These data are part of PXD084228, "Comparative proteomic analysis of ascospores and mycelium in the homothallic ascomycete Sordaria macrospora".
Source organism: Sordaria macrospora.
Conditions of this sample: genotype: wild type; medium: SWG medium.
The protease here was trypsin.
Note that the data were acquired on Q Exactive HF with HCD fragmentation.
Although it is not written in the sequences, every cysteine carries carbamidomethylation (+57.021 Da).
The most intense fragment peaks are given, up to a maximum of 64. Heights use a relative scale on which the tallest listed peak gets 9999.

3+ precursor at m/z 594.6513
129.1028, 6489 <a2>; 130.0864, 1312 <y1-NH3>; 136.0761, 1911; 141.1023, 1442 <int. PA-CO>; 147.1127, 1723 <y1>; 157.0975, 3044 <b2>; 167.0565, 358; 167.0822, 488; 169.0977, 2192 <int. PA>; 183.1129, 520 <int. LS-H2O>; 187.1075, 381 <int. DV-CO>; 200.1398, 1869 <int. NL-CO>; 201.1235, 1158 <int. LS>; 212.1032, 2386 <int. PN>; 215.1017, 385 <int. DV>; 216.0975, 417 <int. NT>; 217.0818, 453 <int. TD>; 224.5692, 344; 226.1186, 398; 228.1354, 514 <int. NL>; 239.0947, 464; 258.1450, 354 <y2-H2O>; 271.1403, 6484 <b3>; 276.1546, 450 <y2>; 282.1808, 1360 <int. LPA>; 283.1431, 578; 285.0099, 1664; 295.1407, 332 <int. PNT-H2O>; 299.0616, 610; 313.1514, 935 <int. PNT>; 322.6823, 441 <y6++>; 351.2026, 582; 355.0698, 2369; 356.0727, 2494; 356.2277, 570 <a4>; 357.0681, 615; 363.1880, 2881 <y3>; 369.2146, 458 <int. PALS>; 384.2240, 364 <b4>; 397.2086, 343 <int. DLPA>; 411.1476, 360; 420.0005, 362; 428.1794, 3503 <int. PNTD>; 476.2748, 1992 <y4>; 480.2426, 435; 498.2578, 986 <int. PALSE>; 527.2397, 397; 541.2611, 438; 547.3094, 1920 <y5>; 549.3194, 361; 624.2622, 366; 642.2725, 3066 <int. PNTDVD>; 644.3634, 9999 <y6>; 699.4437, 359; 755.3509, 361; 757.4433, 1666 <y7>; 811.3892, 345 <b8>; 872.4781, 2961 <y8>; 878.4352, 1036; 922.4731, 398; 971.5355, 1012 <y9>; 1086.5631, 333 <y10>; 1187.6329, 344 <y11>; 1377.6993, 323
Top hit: GVNLPNTDVDLPALSEK
Conf.: very strong, 99%
Precursor mass error: +6.4 ppm; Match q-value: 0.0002; Source protein: Pyruvate kinase (SMACR_04927, A0A8S8ZME6); Location: 191-207; Species: Sordaria macrospora